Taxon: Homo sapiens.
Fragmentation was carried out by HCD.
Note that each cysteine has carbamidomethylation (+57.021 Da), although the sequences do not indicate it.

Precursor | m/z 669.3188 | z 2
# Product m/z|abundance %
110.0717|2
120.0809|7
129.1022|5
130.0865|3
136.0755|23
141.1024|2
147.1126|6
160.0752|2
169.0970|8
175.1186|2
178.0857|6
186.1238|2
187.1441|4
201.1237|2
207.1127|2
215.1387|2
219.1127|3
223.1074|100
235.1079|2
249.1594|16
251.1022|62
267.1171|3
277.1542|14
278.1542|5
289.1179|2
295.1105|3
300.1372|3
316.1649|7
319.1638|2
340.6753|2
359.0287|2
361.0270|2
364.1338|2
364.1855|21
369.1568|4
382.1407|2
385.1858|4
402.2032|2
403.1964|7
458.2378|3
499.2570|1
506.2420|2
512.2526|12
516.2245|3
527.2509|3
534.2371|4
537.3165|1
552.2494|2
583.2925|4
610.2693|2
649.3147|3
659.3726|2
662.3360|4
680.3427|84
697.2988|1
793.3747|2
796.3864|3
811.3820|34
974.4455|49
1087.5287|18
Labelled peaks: {"y1+ +K": 147.1126, "y2+ +M": 278.1542, "y4+ +FS": 512.2526, "y5+ +A": 583.2925, "y6+ +P": 680.3427, "y6++": 340.6753, "y7+ +M": 811.3820, "y8+ +Y": 974.4455, "y9+ +I": 1087.5287, "b2+ +SY": 251.1022, "b3+ +I": 364.1855, "b4+ +Y": 527.2509, "y1-H2O+": 129.1022, "y1-NH3+": 130.0865, "y6-H2O+": 662.3360, "y7-H2O+": 793.3747, "a2+": 223.1074, "a4+": 499.2570, "int(PA-CO)": 141.1024, "int(PA)": 169.0970, "int(FS-CO)": 207.1127, "int(AF)": 219.1127, "int(FS)": 235.1079, "int(YI-CO)": 249.1594, "int(YM-CO)": 267.1171, "int(YI)": 277.1542, "int(YM)": 295.1105, "int(MPA)": 300.1372, "int(PAF)": 316.1649, "int(PAFS)": 403.1964, "int(PAFSM)": 534.2371, "imm F": 120.0809, "imm Y": 136.0755}
Candidate peptides: {"SYIYMPAFSMK": "very high"}
Mods: none
Calculated mass: 1336.6196 Da
Bond coverage: 8 of 10
Organism: Homo sapiens
Order not shown by the fragments: S1-Y2, F8-S9